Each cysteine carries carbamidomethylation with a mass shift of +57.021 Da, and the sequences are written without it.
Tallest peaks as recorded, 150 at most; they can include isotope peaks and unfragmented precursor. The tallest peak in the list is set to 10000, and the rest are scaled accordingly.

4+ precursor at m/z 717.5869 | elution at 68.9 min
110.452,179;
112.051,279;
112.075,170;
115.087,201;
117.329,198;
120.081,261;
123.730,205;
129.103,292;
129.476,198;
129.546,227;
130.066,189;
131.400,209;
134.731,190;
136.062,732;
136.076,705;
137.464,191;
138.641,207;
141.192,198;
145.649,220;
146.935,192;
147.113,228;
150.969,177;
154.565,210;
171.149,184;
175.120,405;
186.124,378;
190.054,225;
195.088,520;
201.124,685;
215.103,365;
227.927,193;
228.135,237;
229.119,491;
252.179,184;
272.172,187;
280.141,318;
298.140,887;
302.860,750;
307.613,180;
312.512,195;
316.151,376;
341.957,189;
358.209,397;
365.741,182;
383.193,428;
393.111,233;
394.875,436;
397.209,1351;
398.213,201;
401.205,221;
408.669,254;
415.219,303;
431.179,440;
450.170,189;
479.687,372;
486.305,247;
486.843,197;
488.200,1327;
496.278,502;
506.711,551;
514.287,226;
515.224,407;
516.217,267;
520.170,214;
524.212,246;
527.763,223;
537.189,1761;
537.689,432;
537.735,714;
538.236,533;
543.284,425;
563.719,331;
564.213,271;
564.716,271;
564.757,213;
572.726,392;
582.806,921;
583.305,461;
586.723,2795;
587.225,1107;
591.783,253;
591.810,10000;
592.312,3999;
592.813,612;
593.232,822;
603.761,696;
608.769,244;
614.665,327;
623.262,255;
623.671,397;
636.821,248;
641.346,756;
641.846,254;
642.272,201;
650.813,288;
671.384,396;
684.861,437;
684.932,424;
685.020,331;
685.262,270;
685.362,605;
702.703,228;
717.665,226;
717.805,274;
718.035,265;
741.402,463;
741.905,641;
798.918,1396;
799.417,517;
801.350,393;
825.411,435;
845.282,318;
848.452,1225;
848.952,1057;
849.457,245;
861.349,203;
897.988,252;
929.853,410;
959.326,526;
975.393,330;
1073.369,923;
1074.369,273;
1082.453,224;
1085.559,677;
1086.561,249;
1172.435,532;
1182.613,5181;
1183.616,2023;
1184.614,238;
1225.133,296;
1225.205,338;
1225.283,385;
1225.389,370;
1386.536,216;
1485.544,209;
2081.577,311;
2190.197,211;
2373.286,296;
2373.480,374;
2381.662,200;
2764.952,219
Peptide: AAHDES[Phospho]PGNNVVDISVPPTTDGQKPNK
Est. probability: 99%
Formula: C117H188N35O47P; Precursor mass error: +1.8 ppm; Share of listed intensity explained: 68%; Cleavages seen: 16 of 26; Precursor neutral mass: 2866.318 Da
Ions assigned: 115.087 a2, 129.103 y1-18, 147.113 y1, 201.124 int. IS, 215.103 int. VD, 229.119 int. DI, 280.141 b3, 298.140 int. DIS-18, 316.151 int. DIS, 358.209 y3, 394.875 y11^3, 397.209 int. PPTT, 398.213 int. PPTT iso1, 415.219 int. VDIS, 431.179 b9-98^2, 486.305 y4, 488.200 b10-98^2, 524.212 b5, 537.189 b10^2, 537.689 b10^2 iso1, 537.735 b11-98^2, 538.236 b11-98^2 iso1, 543.284 y10^2, 582.806 y11-18^2, 583.305 y11-18^2 iso1, 586.723 b11^2, 587.225 b11^2 iso1, 591.810 y11^2, 592.312 y11^2 iso1, 592.813 y11^2 iso2, 593.232 b6-98, 641.346 y12^2, 641.846 y12^2 iso1, 671.384 y6, 684.861 y13^2, 741.402 y14^2, 741.905 y14^2 iso1, 798.918 y15^2, 799.417 y15^2 iso1, 845.282 b8, 848.452 y16^2, 848.952 y16^2 iso1, 849.457 y16^2 iso2, 861.349 b9-98, 897.988 y17^2, 959.326 b9, 975.393 b10-98, 1073.369 b10, 1074.369 b10 iso1, 1085.559 y10, 1086.561 y10 iso1, 1172.435 b11, 1182.613 y11, 1183.616 y11 iso1, 1184.614 y11 iso2, 1386.536 b13

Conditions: Taxon: Homo sapiens. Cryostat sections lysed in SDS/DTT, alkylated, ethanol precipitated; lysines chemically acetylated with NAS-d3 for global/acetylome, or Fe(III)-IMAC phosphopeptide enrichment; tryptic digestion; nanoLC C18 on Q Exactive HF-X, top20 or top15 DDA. Sample conditions: material: brain tissue, entorhinal cortex; clinical group: Alzheimer's disease (Braak stage III-IV); extract: Fe(III)-IMAC phosphopeptide enrichment. The digestion used trypsin. Tandem mass spectra were obtained by HCD.